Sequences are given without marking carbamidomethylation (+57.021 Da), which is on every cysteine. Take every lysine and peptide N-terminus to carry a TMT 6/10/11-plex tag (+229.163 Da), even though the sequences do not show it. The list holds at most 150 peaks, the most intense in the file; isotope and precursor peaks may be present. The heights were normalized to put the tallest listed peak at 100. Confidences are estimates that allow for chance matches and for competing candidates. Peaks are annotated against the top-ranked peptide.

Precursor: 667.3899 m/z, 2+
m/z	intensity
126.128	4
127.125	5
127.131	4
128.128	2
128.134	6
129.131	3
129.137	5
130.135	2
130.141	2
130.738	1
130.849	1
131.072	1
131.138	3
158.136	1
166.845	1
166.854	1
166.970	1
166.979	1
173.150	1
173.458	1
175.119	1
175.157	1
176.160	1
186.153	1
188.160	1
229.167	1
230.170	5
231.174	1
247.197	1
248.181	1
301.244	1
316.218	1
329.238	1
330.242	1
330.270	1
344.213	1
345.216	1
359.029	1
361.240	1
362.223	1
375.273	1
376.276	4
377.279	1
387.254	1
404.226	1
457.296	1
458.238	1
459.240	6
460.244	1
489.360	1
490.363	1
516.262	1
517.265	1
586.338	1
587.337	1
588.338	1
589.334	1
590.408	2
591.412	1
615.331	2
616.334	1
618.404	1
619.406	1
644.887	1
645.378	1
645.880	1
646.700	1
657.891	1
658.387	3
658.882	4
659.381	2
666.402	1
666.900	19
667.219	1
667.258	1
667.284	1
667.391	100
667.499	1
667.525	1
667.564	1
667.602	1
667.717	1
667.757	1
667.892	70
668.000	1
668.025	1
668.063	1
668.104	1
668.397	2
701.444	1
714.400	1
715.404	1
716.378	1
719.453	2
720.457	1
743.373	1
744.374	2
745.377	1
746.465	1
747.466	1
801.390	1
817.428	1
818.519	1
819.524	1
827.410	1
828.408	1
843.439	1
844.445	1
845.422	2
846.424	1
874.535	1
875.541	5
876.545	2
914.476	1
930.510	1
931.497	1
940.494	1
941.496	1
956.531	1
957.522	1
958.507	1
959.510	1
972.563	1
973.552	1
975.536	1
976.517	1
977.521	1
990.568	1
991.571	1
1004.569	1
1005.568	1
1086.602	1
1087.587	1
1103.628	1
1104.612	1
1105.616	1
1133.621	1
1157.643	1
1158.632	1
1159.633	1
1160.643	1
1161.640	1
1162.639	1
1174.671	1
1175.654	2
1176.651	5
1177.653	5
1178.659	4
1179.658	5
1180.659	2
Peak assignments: 376.276 -> y1 | 489.360 -> y2 | 590.408 -> y3 | 719.453 -> y4 | 818.519 -> y5 | 875.541 -> y6 | 990.568 -> y7 | 344.213 -> b1 | 459.240 -> b2 | 516.262 -> b3 | 615.331 -> b4 | 744.374 -> b5 | 845.422 -> b6 | 958.507 -> b7 | 701.444 -> y4-18 | 972.563 -> y7-18 | 827.410 -> b6-18 | 940.494 -> b7-18 | 316.218 -> a1 | 587.337 -> a4 | 716.378 -> a5 | 817.428 -> a6 | 930.510 -> a7 | 658.387 -> parent-18^2+ | 658.882 -> parent-17^2+ | 667.391 -> parent^2+ | 230.170 -> intact tag | 126.128 -> reporter ion | 127.125 -> reporter ion | 127.131 -> reporter ion | 128.128 -> reporter ion | 128.134 -> reporter ion | 129.131 -> reporter ion | 129.137 -> reporter ion | 130.135 -> reporter ion | 130.141 -> reporter ion | 131.138 -> reporter ion | 231.174 -> intact tag isotope | 345.216 -> b1 isotope | 377.279 -> y1 isotope | 460.244 -> b2 isotope | 490.363 -> y2 isotope | 517.265 -> b3 isotope | 588.338 -> a4 isotope | 591.412 -> y3 isotope | 616.334 -> b4 isotope | 659.381 -> parent-17^2+ isotope | 720.457 -> y4 isotope | 745.377 -> b5 isotope | 819.524 -> y5 isotope | 828.408 -> b6-18 isotope | 846.424 -> b6 isotope | 876.545 -> y6 isotope | 941.496 -> b7-18 isotope | 959.510 -> b7 isotope | 991.571 -> y7 isotope
Candidate: NDGVETIK, 0.99
Modifications: only the fixed ones; Intensity explained: 58%; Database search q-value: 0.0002

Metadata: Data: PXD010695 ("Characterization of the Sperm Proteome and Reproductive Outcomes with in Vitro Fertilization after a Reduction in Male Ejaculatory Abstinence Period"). Sample organism: Homo sapiens. Proteins were subjected to digestion with trypsin. MS instrument: Orbitrap Fusion | fragmentation: HCD.